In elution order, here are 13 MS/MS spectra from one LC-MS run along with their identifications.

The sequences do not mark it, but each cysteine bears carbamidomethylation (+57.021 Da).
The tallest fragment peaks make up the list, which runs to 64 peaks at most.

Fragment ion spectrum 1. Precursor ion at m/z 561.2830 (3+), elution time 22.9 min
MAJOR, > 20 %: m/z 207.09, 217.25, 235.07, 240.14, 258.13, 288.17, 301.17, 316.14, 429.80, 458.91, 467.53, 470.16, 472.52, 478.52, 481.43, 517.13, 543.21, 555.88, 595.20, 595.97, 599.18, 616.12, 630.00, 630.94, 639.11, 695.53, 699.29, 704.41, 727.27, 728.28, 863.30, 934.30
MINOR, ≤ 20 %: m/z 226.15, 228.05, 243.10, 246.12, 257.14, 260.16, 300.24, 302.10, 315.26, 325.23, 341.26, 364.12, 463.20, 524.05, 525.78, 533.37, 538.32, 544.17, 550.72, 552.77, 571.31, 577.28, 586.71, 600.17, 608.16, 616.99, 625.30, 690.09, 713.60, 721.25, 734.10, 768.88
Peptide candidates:
#1 RLAEEQPHIDSMQK (near certain, 99%)
Elemental formula: C70H116N22O24S; Error: +1.1 ppm; Matched intensity: 32%
Annotated peaks:
257.14	y2-H2O+
300.24	b5++
341.26	b3+
364.12	b6++
429.80	y7++
470.16	b4+
478.52	y8++
481.43	b8++
595.20	b10++
599.18	b5+
600.17	b5+ 13C
608.16	y5+
639.11	b11++
704.41	b12++
721.25	y6+
727.27	b6+

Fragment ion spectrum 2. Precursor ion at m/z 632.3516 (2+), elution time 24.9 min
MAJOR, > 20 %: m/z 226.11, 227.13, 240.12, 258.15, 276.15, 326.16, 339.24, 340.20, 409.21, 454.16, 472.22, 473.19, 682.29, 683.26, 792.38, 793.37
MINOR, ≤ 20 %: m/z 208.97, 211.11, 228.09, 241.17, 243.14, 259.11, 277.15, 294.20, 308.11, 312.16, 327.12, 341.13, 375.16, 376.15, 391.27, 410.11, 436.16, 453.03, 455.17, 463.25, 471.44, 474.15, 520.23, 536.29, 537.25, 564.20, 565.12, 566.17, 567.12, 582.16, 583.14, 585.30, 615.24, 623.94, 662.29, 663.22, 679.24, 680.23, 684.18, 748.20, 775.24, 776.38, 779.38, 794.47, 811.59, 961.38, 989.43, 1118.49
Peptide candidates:
#1 [Gln->pyro-Glu]-QDLNKPLPVEK (near certain, 99%)
Elemental formula: C57H94N14O18; Error: +1.3 ppm; Matched intensity: 33%
Annotated peaks:
208.97	b2-H2O+
258.15	y2-H2O+
276.15	y2+
312.16	a3+
375.16	y3+
436.16	b4-H2O+
454.16	b4+
463.25	y8++
472.22	y4+
564.20	b5-H2O+
582.16	b5+
585.30	y5+
662.29	b6-NH3+
679.24	b6+
682.29	y6+
792.38	b7+

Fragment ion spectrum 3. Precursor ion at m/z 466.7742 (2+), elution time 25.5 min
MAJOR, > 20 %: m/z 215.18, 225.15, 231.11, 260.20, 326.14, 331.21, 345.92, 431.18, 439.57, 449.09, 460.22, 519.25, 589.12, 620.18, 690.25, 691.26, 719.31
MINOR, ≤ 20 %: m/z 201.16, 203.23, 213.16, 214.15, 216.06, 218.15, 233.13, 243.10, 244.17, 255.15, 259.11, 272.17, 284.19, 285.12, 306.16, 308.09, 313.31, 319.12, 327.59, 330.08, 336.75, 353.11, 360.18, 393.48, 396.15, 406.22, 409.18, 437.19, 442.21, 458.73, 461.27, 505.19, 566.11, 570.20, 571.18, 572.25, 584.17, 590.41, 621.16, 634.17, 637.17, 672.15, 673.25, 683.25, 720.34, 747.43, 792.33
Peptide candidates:
#1 GGVVTISTAK (near certain, 99%)
Elemental formula: C40H73N11O14; Error: +0.0 ppm; Matched intensity: 23%
Annotated peaks:
214.15	b3+
218.15	y2+
260.20	y5++
285.12	a4+
313.31	b4+
319.12	y3+
360.18	y7++
396.15	b5-H2O+
406.22	y4+
519.25	y5+
620.18	y6+
621.16	y6+ 13C
719.31	y7+
720.34	y7+ 13C

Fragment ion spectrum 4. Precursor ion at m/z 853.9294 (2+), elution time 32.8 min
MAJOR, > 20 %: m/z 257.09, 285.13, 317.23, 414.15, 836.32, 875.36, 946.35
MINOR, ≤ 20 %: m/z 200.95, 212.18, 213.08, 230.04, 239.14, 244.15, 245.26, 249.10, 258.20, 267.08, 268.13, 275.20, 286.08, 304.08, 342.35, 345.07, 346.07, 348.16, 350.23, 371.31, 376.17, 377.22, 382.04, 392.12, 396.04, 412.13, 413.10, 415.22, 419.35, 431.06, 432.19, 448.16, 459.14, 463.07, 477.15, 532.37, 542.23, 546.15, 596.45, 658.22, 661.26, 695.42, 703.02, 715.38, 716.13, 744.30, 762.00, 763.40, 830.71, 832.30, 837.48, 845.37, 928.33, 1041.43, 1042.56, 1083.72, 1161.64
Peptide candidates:
#1 FHEPLHALTDGGDGLK (near certain, 99%)
Elemental formula: C76H115N21O24; Error: +1.1 ppm; Matched intensity: 42%
Annotated peaks:
257.09	a2+
267.08	b2-H2O+
285.13	b2+
317.23	y3+
396.04	b3-H2O+
414.15	b3+
415.22	b3+ 13C
542.23	y11++
546.15	y6+
661.26	y7+
744.30	y8-H2O+ or b6-NH3+
832.30	b7+
875.36	y9+
946.35	y10+
1161.64	b10+

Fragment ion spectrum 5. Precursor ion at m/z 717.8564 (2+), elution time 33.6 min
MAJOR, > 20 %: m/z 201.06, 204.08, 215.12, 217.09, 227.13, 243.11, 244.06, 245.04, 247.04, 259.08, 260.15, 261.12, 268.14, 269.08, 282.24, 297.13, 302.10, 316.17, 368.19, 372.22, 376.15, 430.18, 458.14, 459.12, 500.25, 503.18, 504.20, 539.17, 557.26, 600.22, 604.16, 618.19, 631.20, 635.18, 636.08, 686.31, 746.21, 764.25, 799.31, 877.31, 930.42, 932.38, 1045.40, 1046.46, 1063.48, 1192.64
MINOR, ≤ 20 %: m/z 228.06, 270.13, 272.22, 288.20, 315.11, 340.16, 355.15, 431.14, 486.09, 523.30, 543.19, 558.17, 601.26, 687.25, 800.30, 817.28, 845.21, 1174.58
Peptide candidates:
#1 LEEWIEMSNRK (near certain, 99%)
Elemental formula: C62H99N17O20S; Error: +0.7 ppm; Matched intensity: 25%
Annotated peaks:
215.12	a2+
243.11	b2+
372.22	b3+
486.09	y4-H2O+
504.20	y4+
618.19	y5-NH3+
635.18	y5+
746.21	y6-H2O+
764.25	y6+
877.31	y7+
1063.48	y8+
1174.58	y9-H2O+
1192.64	y9+

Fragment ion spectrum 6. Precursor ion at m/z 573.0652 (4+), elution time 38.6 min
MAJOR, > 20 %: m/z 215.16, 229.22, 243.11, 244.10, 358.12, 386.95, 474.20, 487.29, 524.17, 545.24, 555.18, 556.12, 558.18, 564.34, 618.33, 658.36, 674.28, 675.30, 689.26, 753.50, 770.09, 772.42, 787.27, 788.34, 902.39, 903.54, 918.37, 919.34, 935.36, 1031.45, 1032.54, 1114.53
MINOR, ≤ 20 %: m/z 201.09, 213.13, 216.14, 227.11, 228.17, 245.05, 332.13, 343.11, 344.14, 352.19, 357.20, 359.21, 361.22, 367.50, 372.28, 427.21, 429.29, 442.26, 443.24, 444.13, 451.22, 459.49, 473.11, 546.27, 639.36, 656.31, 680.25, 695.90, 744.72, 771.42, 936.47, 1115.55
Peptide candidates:
#1 TLHVQTASSSYPVFIGQGIRK (near certain, 99%)
Elemental formula: C103H165N29O30; Error: +1.7 ppm; Matched intensity: 24%
Annotated peaks:
215.16	b2+
352.19	b3+
451.22	b4+
558.18	y10++
639.36	y11++
658.36	y6+
680.25	b6+
753.50	y7-H2O+
770.09	y14++
771.42	y7+
918.37	y8+
1114.53	y10+
1115.55	y10+ 13C

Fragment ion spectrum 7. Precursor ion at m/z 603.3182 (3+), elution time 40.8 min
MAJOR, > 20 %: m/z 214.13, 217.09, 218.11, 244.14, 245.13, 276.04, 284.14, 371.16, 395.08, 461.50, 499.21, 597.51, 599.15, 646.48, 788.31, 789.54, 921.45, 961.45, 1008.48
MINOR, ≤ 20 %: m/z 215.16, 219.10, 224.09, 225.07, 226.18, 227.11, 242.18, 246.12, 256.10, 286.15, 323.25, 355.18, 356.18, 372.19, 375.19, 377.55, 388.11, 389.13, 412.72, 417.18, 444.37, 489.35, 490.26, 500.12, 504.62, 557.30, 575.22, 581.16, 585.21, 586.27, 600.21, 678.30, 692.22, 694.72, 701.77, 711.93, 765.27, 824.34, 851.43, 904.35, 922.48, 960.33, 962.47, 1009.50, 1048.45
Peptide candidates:
#1 QLFQPWSPPKPEEPK (near certain, 99%)
Elemental formula: C86H126N20O23; Error: +1.3 ppm; Matched intensity: 35%
Annotated peaks:
214.13	a2+
224.09	b2-H2O+
242.18	b2+
244.14	y2+
355.18	y3-H2O+
371.16	b3-H2O+
389.13	b3+
412.72	y7++
444.37	b7++
461.50	y8++
499.21	b4-H2O+
504.62	y9++
581.16	y5-H2O+
599.15	y5+
600.21	y5+ 13C
646.48	y11++
824.34	y7+
904.35	y8-NH3+
921.45	y8+
922.48	y8+ 13C
1008.48	y9+
1009.50	y9+ 13C

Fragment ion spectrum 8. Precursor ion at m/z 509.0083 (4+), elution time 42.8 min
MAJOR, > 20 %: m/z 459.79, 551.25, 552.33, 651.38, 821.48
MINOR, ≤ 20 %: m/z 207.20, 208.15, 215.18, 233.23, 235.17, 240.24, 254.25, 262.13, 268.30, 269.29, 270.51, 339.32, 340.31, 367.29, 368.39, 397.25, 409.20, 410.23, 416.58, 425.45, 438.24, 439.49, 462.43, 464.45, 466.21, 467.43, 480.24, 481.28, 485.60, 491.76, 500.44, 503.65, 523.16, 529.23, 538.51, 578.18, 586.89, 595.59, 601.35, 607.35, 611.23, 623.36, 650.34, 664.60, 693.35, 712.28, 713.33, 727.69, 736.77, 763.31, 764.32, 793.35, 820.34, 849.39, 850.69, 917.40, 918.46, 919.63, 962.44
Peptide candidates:
#1 DVSFISGHDLLHTSVYSR (very likely, 90%)
Elemental formula: C90H137N25O29; Error: +1.3 ppm; Matched intensity: 8%
Annotated peaks:
215.18	b2+
611.23	y5+
664.60	y11++
712.28	y6+
713.33	y6+ 13C
736.77	y13++
849.39	y7+

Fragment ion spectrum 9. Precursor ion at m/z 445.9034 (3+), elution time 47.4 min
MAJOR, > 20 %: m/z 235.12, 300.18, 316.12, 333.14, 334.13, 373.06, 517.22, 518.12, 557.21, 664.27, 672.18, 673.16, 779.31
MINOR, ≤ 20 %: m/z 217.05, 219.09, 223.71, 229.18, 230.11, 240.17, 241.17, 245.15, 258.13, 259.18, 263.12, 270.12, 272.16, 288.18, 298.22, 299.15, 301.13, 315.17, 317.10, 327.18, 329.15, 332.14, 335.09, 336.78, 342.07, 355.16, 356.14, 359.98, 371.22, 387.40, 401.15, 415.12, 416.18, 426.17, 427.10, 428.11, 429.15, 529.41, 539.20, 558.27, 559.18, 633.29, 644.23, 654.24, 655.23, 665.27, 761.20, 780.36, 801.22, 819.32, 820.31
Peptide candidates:
#1 KEDALDFALWK (near certain, 99%)
Elemental formula: C63H94N14O18; Error: +1.0 ppm; Matched intensity: 65%
Annotated peaks:
258.13	b2+
315.17	y2-H2O+
316.12	y2-NH3+
333.14	y2+
336.78	b6++
355.16	b3-H2O+
373.06	b3+
416.18	a4+
426.17	b4-H2O+
517.22	y4+
518.12	y4+ 13C
557.21	b5+
558.27	b5+ 13C
654.24	b6-H2O+
664.27	y5+
665.27	y5+ 13C
672.18	b6+
673.16	b6+ 13C
779.31	y6+
780.36	y6+ 13C
819.32	b7+
820.31	b7+ 13C

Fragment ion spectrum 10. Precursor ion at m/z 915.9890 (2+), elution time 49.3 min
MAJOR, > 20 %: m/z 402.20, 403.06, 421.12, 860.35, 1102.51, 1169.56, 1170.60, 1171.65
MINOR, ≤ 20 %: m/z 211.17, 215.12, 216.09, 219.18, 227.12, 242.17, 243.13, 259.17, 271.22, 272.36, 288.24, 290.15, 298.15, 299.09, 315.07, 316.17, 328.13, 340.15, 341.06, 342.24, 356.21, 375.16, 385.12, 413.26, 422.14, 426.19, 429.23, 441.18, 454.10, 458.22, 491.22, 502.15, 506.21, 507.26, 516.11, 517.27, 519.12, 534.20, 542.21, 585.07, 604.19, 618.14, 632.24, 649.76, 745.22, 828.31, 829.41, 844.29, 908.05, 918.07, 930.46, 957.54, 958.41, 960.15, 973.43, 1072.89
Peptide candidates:
#1 MSSDLKPDQLLTIVDR (near certain, 99%)
Elemental formula: C78H135N21O27S; Error: +4.2 ppm; Matched intensity: 22%
Annotated peaks:
219.18	b2+
290.15	y2+
421.12	b4+
502.15	y4+
506.21	a5+
516.11	b5-H2O+
534.20	b5+
829.41	y7+
957.54	y8+
958.41	y8+ 13C
1169.56	y10+

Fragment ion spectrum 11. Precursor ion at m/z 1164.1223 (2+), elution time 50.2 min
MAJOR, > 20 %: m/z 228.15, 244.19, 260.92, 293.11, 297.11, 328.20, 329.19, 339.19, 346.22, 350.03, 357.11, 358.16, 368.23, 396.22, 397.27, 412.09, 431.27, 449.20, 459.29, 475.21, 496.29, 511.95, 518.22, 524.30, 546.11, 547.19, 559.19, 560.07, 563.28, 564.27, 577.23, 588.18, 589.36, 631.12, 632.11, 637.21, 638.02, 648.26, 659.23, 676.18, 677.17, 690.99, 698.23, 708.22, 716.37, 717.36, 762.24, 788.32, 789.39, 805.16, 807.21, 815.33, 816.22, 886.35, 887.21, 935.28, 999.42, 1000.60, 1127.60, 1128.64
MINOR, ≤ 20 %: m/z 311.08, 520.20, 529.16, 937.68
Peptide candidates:
#1 VGYENLEPAQVQLAVQIEQAK (near certain, 99%)
Elemental formula: C103H167N27O34; Error: +5.7 ppm; Matched intensity: 45%
Annotated peaks:
328.20	y3-H2O+
329.19	y3-NH3+
346.22	y3+
431.27	b4-H2O+
449.20	b4+
475.21	y4+
546.11	b5-NH3+
547.19	b5-NH3+ 13C
563.28	b5+
588.18	y5+
648.26	a6+
659.23	b6-NH3+
676.18	b6+
698.23	y6-H2O+
716.37	y6+
717.36	y6+ 13C
788.32	b7-NH3+
789.39	b7-NH3+ 13C
805.16	b7+
815.33	y7+
886.35	y8+
999.42	y9+
1127.60	y10+
1128.64	y10+ 13C

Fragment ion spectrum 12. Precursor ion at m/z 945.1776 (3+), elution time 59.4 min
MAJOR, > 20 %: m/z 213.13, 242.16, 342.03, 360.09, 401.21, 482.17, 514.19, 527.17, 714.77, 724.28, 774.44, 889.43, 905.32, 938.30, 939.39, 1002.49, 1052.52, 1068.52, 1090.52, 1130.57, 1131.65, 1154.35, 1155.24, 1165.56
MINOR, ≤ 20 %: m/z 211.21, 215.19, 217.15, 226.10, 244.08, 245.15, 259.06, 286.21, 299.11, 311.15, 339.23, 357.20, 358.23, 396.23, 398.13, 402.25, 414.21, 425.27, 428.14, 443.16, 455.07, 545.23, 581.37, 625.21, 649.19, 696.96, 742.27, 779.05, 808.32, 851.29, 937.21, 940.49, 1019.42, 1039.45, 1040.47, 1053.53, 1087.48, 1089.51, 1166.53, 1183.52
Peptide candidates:
#1 KAVDLGASYFILKPFDMENLVGHIR (near certain, 99%)
Elemental formula: C131H205N33O35S; Error: +4.0 ppm; Matched intensity: 32%
Annotated peaks:
213.13	y3++
299.11	b3+
414.21	b4+
425.27	y3+
482.17	y4+
527.17	b5+ or b10++
581.37	y5+
714.77	y12++
724.28	b8-H2O+
742.27	b8+
808.32	y7+
905.32	b9+
939.39	precursor-H2O+++
1052.52	b10+
1053.53	b10+ 13C
1068.52	y9+
1090.52	y18++
1154.35	y20++
1165.56	b11+
1183.52	y10+

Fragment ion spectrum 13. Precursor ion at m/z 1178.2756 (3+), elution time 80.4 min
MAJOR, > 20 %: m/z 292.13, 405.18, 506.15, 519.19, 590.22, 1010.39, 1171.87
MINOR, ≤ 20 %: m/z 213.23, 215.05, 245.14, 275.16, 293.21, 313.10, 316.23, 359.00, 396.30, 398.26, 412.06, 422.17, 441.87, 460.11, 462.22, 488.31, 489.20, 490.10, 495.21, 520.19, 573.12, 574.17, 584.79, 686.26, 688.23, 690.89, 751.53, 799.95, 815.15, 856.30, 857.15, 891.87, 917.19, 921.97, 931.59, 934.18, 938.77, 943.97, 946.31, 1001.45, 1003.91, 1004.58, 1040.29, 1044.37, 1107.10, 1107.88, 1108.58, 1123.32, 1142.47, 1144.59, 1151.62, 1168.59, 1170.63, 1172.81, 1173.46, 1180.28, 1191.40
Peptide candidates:
#1 YQLTPM[Oxidation]NTLIEGELSDLFAVIQAIHEAPFQK (very likely, 90%)
Elemental formula: C161H250N38O49S; Error: +2.5 ppm; Matched intensity: 39%
Annotated peaks:
275.16	y2+
292.13	b2+
405.18	b3+
422.17	y3+
506.15	b4+
519.19	y4+
520.19	y4+ 13C
573.12	y5-NH3+
584.79	y10++
590.22	y5+
690.89	y12++
799.95	y14++
856.30	y7+
1107.10	y20++
1168.59	y10+
1173.46	b10-H2O+
1191.40	b10+

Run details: Sampled organism(s): Bacillus subtilis subsp. subtilis NCIB 3610 = ATCC 6051 = DSM 10. Sample conditions: strain: NCIB 3610; material: pellicle biofilm cells; time: 28 h. The protease here was trypsin. Precursor fragmentation: HCD. The fragment scans are low resolution (about ±0.5 m/z).